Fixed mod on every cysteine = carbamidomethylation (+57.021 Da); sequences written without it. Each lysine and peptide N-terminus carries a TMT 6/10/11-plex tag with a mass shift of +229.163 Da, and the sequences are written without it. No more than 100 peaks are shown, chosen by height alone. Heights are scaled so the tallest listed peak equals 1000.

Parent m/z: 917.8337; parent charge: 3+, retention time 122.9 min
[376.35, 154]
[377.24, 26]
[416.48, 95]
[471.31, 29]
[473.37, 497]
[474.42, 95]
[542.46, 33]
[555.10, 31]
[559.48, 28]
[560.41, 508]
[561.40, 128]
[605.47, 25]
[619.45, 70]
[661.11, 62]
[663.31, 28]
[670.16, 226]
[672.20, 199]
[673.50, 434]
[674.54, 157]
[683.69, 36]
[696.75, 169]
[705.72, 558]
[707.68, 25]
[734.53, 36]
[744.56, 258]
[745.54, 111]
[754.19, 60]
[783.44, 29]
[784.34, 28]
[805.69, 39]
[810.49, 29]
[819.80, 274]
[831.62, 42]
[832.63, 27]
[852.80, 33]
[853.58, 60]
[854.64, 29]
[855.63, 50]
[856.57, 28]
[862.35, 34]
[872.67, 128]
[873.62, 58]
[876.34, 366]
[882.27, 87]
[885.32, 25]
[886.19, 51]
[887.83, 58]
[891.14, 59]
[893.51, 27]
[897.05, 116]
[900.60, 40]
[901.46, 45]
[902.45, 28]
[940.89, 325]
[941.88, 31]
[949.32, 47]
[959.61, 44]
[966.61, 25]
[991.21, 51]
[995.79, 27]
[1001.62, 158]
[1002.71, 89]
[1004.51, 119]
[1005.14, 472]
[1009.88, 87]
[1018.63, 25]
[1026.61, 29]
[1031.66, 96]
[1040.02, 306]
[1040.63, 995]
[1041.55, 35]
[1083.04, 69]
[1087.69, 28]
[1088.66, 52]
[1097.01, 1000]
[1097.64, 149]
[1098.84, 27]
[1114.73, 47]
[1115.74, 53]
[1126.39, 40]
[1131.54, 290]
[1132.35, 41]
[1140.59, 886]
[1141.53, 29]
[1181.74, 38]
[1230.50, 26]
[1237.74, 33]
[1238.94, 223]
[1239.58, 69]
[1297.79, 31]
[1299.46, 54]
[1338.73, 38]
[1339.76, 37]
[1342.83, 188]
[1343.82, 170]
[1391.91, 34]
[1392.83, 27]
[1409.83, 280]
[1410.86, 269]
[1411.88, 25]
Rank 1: KEDYNETAPMLEQAISPK
Probability correct: 0.99
Also possible: none
Molecular formula: C113[13C]12H202N25[15N]3O38S
Theoretical neutral mass: 2750.4769 Da
Precursor error: +0.9 ppm
Share of listed intensity explained: 59%
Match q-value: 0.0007
Measured neutral mass: 2750.479 Da
Peak labels: y1 = 376.35, y2 = 473.37, y3 = 560.41, y4 = 673.50, y5 = 744.56, y6 = 872.67, y7 = 1001.62, y8 = 1114.73, y10 = 1342.83, y10++ = 672.20, y16++ = 1018.63, y17++ = 1083.04, b3 = 831.62, b3++ = 416.48, b6 = 1237.74, b7 = 1338.73, b7++ = 670.16, b8 = 1409.83, b8++ = 705.72, b10++ = 819.80, b11++ = 876.34, b12++ = 940.89, b13++ = 1004.51, b14++ = 1040.02, b15++ = 1097.01, y8-NH3 = 1097.64, a1 = 559.48, y1 iso1 = 377.24, y2 iso1 = 474.42, y3 iso1 = 561.40, y4 iso1 = 674.54, y5 iso1 = 745.54, b3 iso1 = 832.63, y6 iso1 = 873.62, y7 iso1 = 1002.71, b7 iso1 = 1339.76, y10 iso1 = 1343.82, b8 iso1 = 1410.86

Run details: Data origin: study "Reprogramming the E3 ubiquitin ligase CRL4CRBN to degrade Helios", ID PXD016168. The sample material stems from Homo sapiens. Experimental condition: run type: fraction series; strain: Jurkat; material: cells; health: T-cell acute lymphoblastic leukemia cell line; time: 4 hours; tmt channels: vehicle (DMSO) x3, ALV1 1 µM, ALV2 1 µM; fraction: 16. For digestion, trypsin was used. Setup: Orbitrap Fusion Lumos, CID. MS2 resolution: low (0.5 m/z tolerance).